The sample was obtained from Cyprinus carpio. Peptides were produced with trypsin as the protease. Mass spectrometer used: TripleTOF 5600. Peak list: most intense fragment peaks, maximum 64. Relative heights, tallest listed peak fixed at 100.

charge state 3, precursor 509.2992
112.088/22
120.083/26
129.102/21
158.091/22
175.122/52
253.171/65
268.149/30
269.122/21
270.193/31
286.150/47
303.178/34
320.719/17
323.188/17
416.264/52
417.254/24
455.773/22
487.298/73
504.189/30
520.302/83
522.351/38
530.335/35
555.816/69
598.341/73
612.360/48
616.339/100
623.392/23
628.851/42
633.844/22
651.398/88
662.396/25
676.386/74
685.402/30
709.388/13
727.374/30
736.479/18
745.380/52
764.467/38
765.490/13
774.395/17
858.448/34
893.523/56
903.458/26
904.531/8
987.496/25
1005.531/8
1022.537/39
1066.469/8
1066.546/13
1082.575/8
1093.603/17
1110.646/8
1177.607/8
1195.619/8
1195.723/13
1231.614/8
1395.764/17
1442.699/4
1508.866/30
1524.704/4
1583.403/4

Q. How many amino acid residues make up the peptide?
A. 12 amino acid residues.

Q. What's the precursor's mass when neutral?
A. (m/z − 1.00728) × 3 = 1524.876 Da.

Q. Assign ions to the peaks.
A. y1 +R at 175.122 | y2 +Q at 303.178 | y3 +L at 416.264 | y4 +A at 487.298 | y5 +E at 616.339 | y6 +E at 745.380 | y8 +EL at 987.496 | y10(2+) +IR at 628.851 | b2 +LR at 270.193 | b7(2+) at 455.773 | b8(2+) +E at 520.302 | b9 +A at 1110.646 | b9(2+) at 555.816 | b10(2+) +L at 612.360 | b11(2+) +Q at 676.386 | y1-17 at 158.091 | y2-17 at 286.150 | y5-18 at 598.341 | y6-18 at 727.374 | y11-17 at 1395.764 | b2-17 at 253.171 | b4-17 at 522.351 | b5-17 at 651.398 | b6-17 at 764.467 | b7-17 at 893.523 | b9-17 at 1093.603 | imm. R-17 at 112.088

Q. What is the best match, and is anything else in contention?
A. LRIRELEEALQR (high)

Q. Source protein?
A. Keratin 8 (A0A8C2IJM2), residues 816 to 827; number of other genes with the same peptide: 11.

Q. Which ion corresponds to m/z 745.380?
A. The peak at m/z 745.380 is assigned to y6, which represents the last 6 residues (EEALQR), charge 1+.

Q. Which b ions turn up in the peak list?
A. b2, b7, b8, b9, b10 and b11.